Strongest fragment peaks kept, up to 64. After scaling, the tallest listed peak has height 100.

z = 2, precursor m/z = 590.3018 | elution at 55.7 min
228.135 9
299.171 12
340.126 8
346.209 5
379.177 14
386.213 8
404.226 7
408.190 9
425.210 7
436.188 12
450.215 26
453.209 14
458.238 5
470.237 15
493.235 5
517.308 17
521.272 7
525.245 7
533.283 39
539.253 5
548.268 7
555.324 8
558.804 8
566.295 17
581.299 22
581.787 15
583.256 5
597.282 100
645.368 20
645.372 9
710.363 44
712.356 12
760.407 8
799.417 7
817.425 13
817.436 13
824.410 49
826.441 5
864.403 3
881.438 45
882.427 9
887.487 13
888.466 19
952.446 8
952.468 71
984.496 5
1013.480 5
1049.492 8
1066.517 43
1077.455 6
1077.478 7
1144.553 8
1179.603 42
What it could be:
- INAGNLFAGM[Oxidation]R (prob. 0.99)
PTMs: oxidation on M10 | Error: +2.0 ppm | Matched intensity: 73% | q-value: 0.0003 | Measured neutral mass: 1178.589 Da
Peaks accounted for: b2 228.135 | b3 299.171 | y3 379.177 | y4-CH4SO 386.213 | y4 450.215 | b5-NH3 453.209 | b5 470.237 | y10-NH3(2+) 525.245 | y5-CH4SO 533.283 | b6-NH3 566.295 | prec-H2O(2+) 581.299 | prec-NH3(2+) 581.787 | y5 597.282 | y6 710.363 | y7-CH4SO 760.407 | y8-CH4SO 817.436 | y7 824.410 | y8-NH3 864.403 | y8 881.438 | y9-CH4SO 888.466 | y9 952.468 | y10-NH3 1049.492 | y10 1066.517 | prec 1179.603

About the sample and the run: The sample was digested using trypsin. Instrument = timsTOF HT.